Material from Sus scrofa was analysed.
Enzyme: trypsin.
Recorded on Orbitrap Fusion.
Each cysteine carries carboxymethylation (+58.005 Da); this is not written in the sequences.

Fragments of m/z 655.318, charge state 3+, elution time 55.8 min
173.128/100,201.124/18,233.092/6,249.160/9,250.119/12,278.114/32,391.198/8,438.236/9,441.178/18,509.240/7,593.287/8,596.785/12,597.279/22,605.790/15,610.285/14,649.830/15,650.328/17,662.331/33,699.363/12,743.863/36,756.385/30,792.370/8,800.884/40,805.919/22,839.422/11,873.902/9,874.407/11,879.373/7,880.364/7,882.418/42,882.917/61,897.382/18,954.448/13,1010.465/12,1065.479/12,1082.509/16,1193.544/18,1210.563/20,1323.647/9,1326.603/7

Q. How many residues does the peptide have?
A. A total of 16 residues.

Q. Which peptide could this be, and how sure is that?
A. SLYNYIQQDTKGDYQK - firm, 99%

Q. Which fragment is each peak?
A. 173.128 (a2), 201.124 (b2), 250.119 (YN-CO internal), 278.114 (YN internal), 391.198 (LYN internal), 438.236 (y3), 441.178 (YNY internal), 596.785 (y10-H2O(2+)), 597.279 (y10-NH3(2+)), 605.790 (y10(2+)), 610.285 (y5), 662.331 (y11(2+)), 743.863 (y12(2+)), 792.370 (y13-NH3(2+)), 800.884 (y13(2+)), 839.422 (y7), 873.902 (y14-NH3(2+)), 874.407 (y14-NH3(2+) M+1), 882.418 (y14(2+)), 882.917 (y14(2+) M+1), 954.448 (y8), 1065.479 (y9-NH3), 1082.509 (y9), 1193.544 (y10-NH3), 1210.563 (y10), 1323.647 (y11)